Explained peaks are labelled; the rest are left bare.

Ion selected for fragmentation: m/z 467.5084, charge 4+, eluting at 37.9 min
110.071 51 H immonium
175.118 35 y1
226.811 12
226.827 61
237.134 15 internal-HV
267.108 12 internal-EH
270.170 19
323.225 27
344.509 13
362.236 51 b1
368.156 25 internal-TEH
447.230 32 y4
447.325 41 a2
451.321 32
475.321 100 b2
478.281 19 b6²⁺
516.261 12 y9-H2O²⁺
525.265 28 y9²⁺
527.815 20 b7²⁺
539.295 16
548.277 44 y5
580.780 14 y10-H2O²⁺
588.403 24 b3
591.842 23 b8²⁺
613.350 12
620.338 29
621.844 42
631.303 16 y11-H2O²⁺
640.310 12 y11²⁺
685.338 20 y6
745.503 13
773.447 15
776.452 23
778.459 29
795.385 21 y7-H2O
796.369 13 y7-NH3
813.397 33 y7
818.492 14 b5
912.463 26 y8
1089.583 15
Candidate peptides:
1. (+304.21)-GLITEHVQHTGSQR | 0.99
Mods: a TMTpro tag on the N-terminus
Monoisotopic mass: 1866.0032 Da
Mass error: +0.7 ppm
Explained intensity: 66%
Bond coverage: 10 of 13
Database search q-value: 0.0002
Measured neutral mass: 1866.004 Da

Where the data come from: Digestion was done with trypsin. The instrument was Orbitrap Fusion Lumos.